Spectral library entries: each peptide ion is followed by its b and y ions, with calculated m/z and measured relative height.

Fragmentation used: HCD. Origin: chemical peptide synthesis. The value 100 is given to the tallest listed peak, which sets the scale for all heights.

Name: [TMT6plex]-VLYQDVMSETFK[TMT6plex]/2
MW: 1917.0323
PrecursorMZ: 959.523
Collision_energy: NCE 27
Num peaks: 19
329.239 100 b1
376.276 60 y1
442.323 70 b2
523.344 19 y2
605.386 48 b3
624.392 36 y3
733.445 28 b4
753.434 12 y4
840.466 34 y5
848.472 69 b5
947.540 31 b6
971.507 38 y6
1070.575 43 y7
1078.580 19 b7
1165.612 7 b8
1185.602 21 y8
1313.661 16 y9
1476.724 11 y10
1589.808 14 y11

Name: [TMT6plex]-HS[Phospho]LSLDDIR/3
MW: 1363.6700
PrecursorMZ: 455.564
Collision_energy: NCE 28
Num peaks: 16
175.119 8 y1
184.118 3 b1 2+
267.617 8 b2 2+
288.203 100 y2
316.174 4 y5 2+
324.159 4 b3 2+
367.229 11 b1
367.675 6 b4 2+
403.230 13 y3
481.731 6 b6 2+
518.257 41 y4
534.227 3 b2
539.244 4 b7 2+
631.341 26 y5
718.373 31 y6
734.344 2 b4

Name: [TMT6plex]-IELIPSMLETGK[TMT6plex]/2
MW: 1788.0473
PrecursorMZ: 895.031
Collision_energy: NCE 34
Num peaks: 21
343.254 29 b1
376.276 10 y1
433.297 17 y2
472.297 56 b2
534.345 24 y3
546.302 2 y8 2+
585.381 95 b3
663.387 10 y4
698.465 100 b4
776.472 7 y5
795.518 1 b5
882.550 2 b6
907.512 4 y6
994.544 3 y7
1013.590 2 b7
1091.597 68 y8
1126.674 1 b8
1204.681 5 y9
1255.717 2 b9
1317.765 3 y10
1446.807 3 y11

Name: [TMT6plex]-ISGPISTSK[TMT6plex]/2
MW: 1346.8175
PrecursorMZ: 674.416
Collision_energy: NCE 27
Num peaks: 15
343.254 100 b1
376.276 13 y1
430.286 38 b2
463.308 14 y2
487.308 29 b3
503.293 5 y8 2+
564.355 15 y3
651.387 36 y4
697.445 25 b5
784.477 10 b6
861.524 27 y6
885.524 6 b7
918.546 28 y7
972.556 5 b8
1005.578 69 y8

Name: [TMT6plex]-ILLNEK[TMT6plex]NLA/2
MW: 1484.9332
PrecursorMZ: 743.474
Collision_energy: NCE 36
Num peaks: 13
343.254 100 b1
456.338 63 b2
569.422 29 b3
585.387 26 b6 2+
642.408 65 b7 2+
674.440 23 y4
683.465 15 b4
698.950 36 b8 2+
803.482 10 y5
812.508 16 b5
917.525 23 y6
1030.609 24 y7
1143.693 35 y8

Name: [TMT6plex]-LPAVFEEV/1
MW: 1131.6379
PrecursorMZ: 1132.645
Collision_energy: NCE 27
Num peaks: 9
343.254 100 b1
440.307 7 b2
511.344 34 b3
523.240 5 y4
610.413 82 b4
757.481 41 b5
790.398 92 y7
886.524 48 b6
1015.566 50 b7

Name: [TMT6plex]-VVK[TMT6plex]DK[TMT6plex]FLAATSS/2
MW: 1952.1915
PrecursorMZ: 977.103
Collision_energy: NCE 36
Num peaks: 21
193.082 3 y2
294.130 2 y3
329.239 40 b1
428.307 19 b2
702.963 57 b6 2+
759.505 92 b7 2+
763.453 4 y10 2+
785.565 12 b3
795.023 100 b8 2+
812.987 8 y11 2+
830.542 62 b9 2+
881.066 32 b10 2+
900.592 63 b4
924.582 13 b11 2+
1053.614 27 y8
1168.641 6 y9
1257.850 2 b5
1404.918 5 b6
1518.002 1 b7
1525.899 4 y10
1624.967 4 y11

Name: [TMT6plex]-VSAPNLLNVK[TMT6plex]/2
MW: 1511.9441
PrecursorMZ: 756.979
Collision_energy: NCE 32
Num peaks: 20
329.239 73 b1
376.276 66 y1
416.271 63 b2
475.344 29 y2
487.308 92 b3
513.829 5 y7 2+
549.348 2 y8 2+
584.361 4 b4
589.387 52 y3
698.403 24 b5
702.471 31 y4
811.488 32 b6
815.555 13 y5
924.572 25 b7
929.598 8 y6
1026.651 100 y7
1038.615 26 b8
1097.688 14 y8
1137.683 19 b9
1184.720 56 y9

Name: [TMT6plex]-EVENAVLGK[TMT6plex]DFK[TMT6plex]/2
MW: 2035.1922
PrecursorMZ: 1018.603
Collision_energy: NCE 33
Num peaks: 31
359.213 43 b1
376.276 23 y1
458.281 28 b2
523.344 100 y2
583.371 10 y6 2+
587.324 33 b3
632.905 6 y7 2+
638.371 20 y3
668.424 7 y8 2+
699.922 7 b9 2+
701.367 23 b4
725.445 19 y9 2+
757.435 49 b10 2+
772.404 40 b5
789.966 7 y10 2+
830.969 9 b11 2+
839.501 24 y11 2+
871.472 46 b6
984.556 32 b7
995.629 10 y4
1041.578 7 b8
1052.651 46 y5
1165.734 36 y6
1264.803 17 y7
1335.840 11 y8
1398.836 7 b9
1449.883 12 y9
1513.863 30 b10
1578.926 9 y10
1660.931 3 b11
1677.994 6 y11